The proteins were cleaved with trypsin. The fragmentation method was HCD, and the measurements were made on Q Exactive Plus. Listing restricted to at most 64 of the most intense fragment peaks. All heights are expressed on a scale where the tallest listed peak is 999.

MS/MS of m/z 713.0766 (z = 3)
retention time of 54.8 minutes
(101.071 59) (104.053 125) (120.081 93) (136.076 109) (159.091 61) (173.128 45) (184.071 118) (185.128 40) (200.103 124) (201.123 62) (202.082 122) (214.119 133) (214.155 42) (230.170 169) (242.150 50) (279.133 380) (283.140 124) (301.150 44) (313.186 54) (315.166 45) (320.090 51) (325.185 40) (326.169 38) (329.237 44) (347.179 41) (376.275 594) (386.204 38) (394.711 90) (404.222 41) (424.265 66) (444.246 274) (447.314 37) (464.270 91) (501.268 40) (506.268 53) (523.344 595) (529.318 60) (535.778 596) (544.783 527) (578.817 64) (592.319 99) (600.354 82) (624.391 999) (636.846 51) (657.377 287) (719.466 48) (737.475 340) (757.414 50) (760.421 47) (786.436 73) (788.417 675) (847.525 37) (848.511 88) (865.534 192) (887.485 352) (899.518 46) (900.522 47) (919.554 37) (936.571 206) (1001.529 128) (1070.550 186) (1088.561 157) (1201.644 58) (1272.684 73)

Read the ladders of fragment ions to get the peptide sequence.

Precursor m/z 713.0766, charge 3+, neutral mass 2136.208 Da.

y ladder (C-terminus first), start = water + proton (19.018):
y1 376.275: +357.257 = K(+229.16)
y2 523.344: +147.069 = F
y3 624.391: +101.047 = T
y4 737.475: +113.084 = L/I
y5 865.534: +128.059 = Q
y6 936.571: +71.037 = A
From the last y ion up to MH+: 1200.64 = residues left unassigned

b series, read from the N-terminus, starting from a proton (1.007):
b1 329.237: +328.230 = V with the terminal +229.16
b3 529.318: +200.081 = tentatively A + E, order unknown
b4 600.354: +71.036 = A
b5 657.377: +57.023 = G
b6 788.417: +131.040 = M
b7 887.485: +99.068 = V
b8 1001.529: +114.044 = N
b9 1088.561: +87.032 = S
b10 1201.644: +113.083 = L/I
b11 1272.684: +71.040 = A

Partial sequence: [+229.1629]-V{200.081}AGMVNSLAQLTFK[+229.1629]. Read L as L or I.

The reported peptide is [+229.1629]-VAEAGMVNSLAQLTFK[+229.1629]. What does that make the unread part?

AE accounts for the 200.081 gap (calc. 200.080).
Whole peptide: calculated 2136.202 Da, measured 2136.208.

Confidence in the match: 0.99
Peak identities: [(101.071, "immonium Q"), (104.053, "immonium M"), (120.081, "immonium F"), (173.128, "internal SL-28"), (184.071, "internal NS-18"), (185.128, "internal LA"), (200.103, "internal AQ"), (201.123, "internal SL"), (202.082, "internal NS"), (214.119, "internal VN"), (214.155, "internal QL-28"), (230.170, "intact tag"), (242.150, "internal QL"), (283.140, "internal VNS-18"), (301.150, "internal VNS"), (313.186, "internal LAQ"), (315.166, "internal NSL"), (329.237, "b1"), (376.275, "y1"), (386.204, "internal NSLA"), (424.265, "y5-18(2+)"), (523.344, "y2"), (529.318, "b3"), (600.354, "b4"), (624.391, "y3"), (657.377, "b5"), (719.466, "y4-18"), (737.475, "y4"), (760.421, "y12-18(2+)"), (788.417, "b6"), (847.525, "y5-18"), (848.511, "y5-17"), (865.534, "y5"), (887.485, "b7"), (936.571, "y6"), (1001.529, "b8"), (1070.550, "b9-18"), (1088.561, "b9"), (1201.644, "b10"), (1272.684, "b11")]